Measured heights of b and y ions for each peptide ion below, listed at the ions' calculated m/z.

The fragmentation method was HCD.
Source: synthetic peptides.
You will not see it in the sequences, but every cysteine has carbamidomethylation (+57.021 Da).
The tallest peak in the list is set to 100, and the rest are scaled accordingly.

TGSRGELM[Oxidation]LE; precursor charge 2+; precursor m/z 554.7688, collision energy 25
m/z 148.060 (17)(y1+) m/z 159.076 (1)(b2+)
m/z 246.108 (1)(b3+) m/z 261.145 (56)(y2+)
m/z 351.182 (4)(b7++) m/z 402.210 (2)(b4+)
m/z 408.180 (9)(y3+) m/z 424.700 (73)(b8++)
m/z 459.231 (2)(b5+) m/z 475.734 (1)(y8++)
m/z 481.242 (29)(b9++) m/z 504.245 (1)(y9++)
m/z 521.264 (3)(y4+) m/z 588.274 (8)(b6+)
m/z 701.358 (22)(b7+) m/z 707.328 (1)(y6+)
m/z 848.393 (100)(b8+) m/z 950.461 (2)(y8+)
m/z 961.477 (19)(b9+) m/z 1007.483 (1)(y9+)

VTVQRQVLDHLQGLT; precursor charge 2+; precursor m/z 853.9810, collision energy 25
m/z 120.066 (1)(y1+) m/z 201.123 (1)(b2+)
m/z 233.150 (1)(y2+) m/z 418.230 (10)(y4+)
m/z 428.250 (2)(b4+) m/z 531.314 (5)(y5+)
m/z 584.352 (2)(b5+) m/z 588.828 (18)(b10++)
m/z 645.370 (20)(b11++) m/z 668.373 (10)(y6+)
m/z 704.389 (2)(y12++) m/z 709.399 (56)(b12++)
m/z 712.410 (2)(b6+) m/z 737.910 (49)(b13++)
m/z 753.923 (3)(y13++) m/z 783.400 (8)(y7+)
m/z 794.452 (100)(b14++) m/z 804.447 (1)(y14++)
m/z 811.478 (8)(b7+) m/z 896.484 (4)(y8+)
m/z 924.562 (10)(b8+) m/z 995.552 (1)(y9+)
m/z 1039.589 (15)(b9+) m/z 1123.611 (1)(y10+)
m/z 1176.648 (7)(b10+) m/z 1289.732 (10)(b11+)

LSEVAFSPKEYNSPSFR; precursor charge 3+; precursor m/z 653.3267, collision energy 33
m/z 175.119 (21)(y1+) m/z 201.123 (58)(b2+)
m/z 297.156 (5)(y5++) m/z 322.187 (4)(y2+)
m/z 330.166 (27)(b3+) m/z 429.234 (7)(b4+)
m/z 500.271 (4)(b5+) m/z 506.272 (41)(y4+)
m/z 564.278 (21)(y9++) m/z 593.304 (22)(y5+)
m/z 612.804 (100)(y10++) m/z 647.340 (24)(b6+)
m/z 656.320 (53)(y11++) m/z 707.347 (28)(y6+)
m/z 729.854 (28)(y12++) m/z 765.373 (68)(y13++)
m/z 814.907 (49)(y14++) m/z 870.410 (51)(y7+)
m/z 922.944 (47)(y16++) m/z 999.453 (39)(y8+)
m/z 1088.562 (5)(b10+) m/z 1127.548 (12)(y9+)
m/z 1224.601 (49)(y10+) m/z 1311.633 (18)(y11+)
m/z 1458.701 (6)(y12+)

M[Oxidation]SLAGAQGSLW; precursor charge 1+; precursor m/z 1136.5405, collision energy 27
m/z 205.097 (13)(y1+) m/z 235.075 (29)(b2+)
m/z 318.181 (13)(y2+) m/z 348.159 (59)(b3+)
m/z 405.213 (3)(y3+) m/z 419.196 (51)(b4+)
m/z 462.235 (12)(y4+) m/z 476.217 (27)(b5+)
m/z 547.254 (65)(b6+) m/z 590.293 (100)(y5+)
m/z 661.330 (29)(y6+) m/z 675.313 (81)(b7+)
m/z 718.352 (43)(y7+) m/z 732.334 (53)(b8+)
m/z 789.389 (42)(y8+) m/z 819.367 (52)(b9+)
m/z 902.473 (19)(y9+) m/z 932.451 (49)(b10+)
m/z 989.505 (2)(y10+)

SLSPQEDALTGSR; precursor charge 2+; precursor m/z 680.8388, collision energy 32
m/z 175.119 (3)(y1+) m/z 201.123 (30)(b2+)
m/z 262.151 (2)(y2+) m/z 288.155 (9)(b3+)
m/z 319.172 (10)(y3+) m/z 385.208 (1)(b4+)
m/z 420.220 (17)(y4+) m/z 488.738 (4)(y9++)
m/z 533.304 (11)(y5+) m/z 537.265 (100)(y10++)
m/z 580.781 (19)(y11++) m/z 604.341 (19)(y6+)
m/z 642.309 (1)(b6+) m/z 719.368 (22)(y7+)
m/z 828.373 (1)(b8+) m/z 848.411 (37)(y8+)
m/z 976.469 (16)(y9+) m/z 1073.522 (30)(y10+)
m/z 1160.554 (12)(y11+)

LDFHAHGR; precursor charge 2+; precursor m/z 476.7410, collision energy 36
m/z 175.119 (16)(y1+) m/z 220.622 (2)(y4++)
m/z 229.118 (12)(b2+) m/z 232.140 (15)(y2+)
m/z 289.151 (60)(y5++) m/z 362.686 (18)(y6++)
m/z 369.199 (42)(y3+) m/z 420.199 (11)(y7++)
m/z 440.236 (100)(y4+) m/z 513.246 (3)(b4+)
m/z 577.295 (37)(y5+) m/z 584.283 (2)(b5+)
m/z 724.364 (16)(y6+) m/z 839.391 (11)(y7+)

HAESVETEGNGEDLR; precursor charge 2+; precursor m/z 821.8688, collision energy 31
m/z 209.103 (100)(b2+) m/z 288.203 (81)(y2+)
m/z 338.146 (24)(b3+) m/z 653.289 (23)(b6+)
m/z 760.358 (24)(y7+) m/z 990.449 (45)(y9+)
m/z 1119.491 (44)(y10+) m/z 1305.592 (56)(y12+)
m/z 1355.535 (21)(b13+) m/z 1434.634 (80)(y13+)

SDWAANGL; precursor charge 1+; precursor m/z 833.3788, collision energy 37
m/z 132.102 (2)(y1+) m/z 189.123 (15)(y2+)
m/z 203.066 (24)(b2+) m/z 303.166 (5)(y3+)
m/z 389.146 (100)(b3+) m/z 460.183 (55)(b4+)
m/z 531.220 (13)(b5+)

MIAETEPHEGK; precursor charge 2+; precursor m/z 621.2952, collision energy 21
m/z 245.132 (72)(b2+) m/z 316.169 (28)(b3+)
m/z 445.212 (24)(b4+) m/z 499.233 (70)(y9++)
m/z 555.775 (26)(y10++) m/z 567.289 (34)(y5+)
m/z 797.379 (57)(y7+) m/z 926.421 (38)(y8+)
m/z 997.458 (100)(y9+)

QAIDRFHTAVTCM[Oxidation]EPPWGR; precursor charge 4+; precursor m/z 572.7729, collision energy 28
m/z 175.119 (4)(y1+) m/z 200.103 (1)(b2+)
m/z 232.140 (2)(y2+) m/z 258.140 (7)(y4++)
m/z 306.666 (38)(y5++) m/z 313.187 (1)(b3+)
m/z 414.219 (1)(b11+++) m/z 418.220 (4)(y3+)
m/z 434.725 (1)(b7++) m/z 485.249 (4)(b8++)
m/z 515.273 (31)(y4+) m/z 520.767 (6)(b9++)
m/z 570.301 (14)(b10++) m/z 612.325 (100)(y5+)
m/z 620.825 (12)(b11++) m/z 700.841 (10)(b12++)
m/z 731.383 (1)(b6+) m/z 741.368 (8)(y6+)
m/z 774.358 (8)(b13++) m/z 838.880 (10)(b14++)
m/z 868.442 (3)(b7+) m/z 969.490 (2)(b8+)
m/z 1139.596 (2)(b10+)